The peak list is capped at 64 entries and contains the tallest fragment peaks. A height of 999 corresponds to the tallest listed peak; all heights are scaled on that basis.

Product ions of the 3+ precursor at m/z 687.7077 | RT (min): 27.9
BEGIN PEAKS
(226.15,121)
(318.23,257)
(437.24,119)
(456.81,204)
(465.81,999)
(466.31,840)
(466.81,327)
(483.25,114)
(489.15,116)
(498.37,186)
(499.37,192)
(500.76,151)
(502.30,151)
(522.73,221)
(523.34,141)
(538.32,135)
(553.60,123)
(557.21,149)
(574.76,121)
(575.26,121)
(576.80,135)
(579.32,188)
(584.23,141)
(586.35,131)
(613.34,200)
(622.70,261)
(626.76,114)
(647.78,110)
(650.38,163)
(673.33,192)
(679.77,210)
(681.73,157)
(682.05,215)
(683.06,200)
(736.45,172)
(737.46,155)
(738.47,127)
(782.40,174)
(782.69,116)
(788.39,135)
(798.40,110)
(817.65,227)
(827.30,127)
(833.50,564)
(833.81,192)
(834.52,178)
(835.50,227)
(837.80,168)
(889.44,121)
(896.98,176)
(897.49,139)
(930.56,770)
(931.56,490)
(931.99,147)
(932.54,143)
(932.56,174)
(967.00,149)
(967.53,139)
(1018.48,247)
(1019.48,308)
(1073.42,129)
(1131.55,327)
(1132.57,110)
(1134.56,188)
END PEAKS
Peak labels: [(498.37, "y_4"), (318.23, "y_5 2+"), (736.45, "y_6"), (833.50, "y_7"), (930.56, "y_8"), (465.81, "y_8 2+"), (931.99, "y_17 2+"), (967.00, "y_18 2+"), (586.35, "b_6"), (788.39, "b_8"), (889.44, "b_9"), (1018.48, "b_10"), (1131.55, "b_11"), (782.40, "b_15 2+"), (500.76, "b_10-H2O 2+"), (682.05, "precursor-H2O 3+"), (1132.57, "b_11 isotope")]
Assignment: KAASDIAMTELPPTHPIRL (0.99)
Matched intensity: 36%
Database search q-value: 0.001
Protein match: 14-3-3 protein epsilon (YWHAE, P62258)
Position in protein: 153-171
Species: Homo sapiens
Residues the ladder does not order: A3-I6, A7-M8, P16-L19

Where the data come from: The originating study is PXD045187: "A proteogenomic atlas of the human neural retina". Sample origin: Homo sapiens. Sample conditions: material: neural retina; clinical group: healthy (no visual impairment). Digestion protease: chymotrypsin. Data acquired on timsTOF Pro 2. Expect fragment mass errors of up to 0.5 m/z.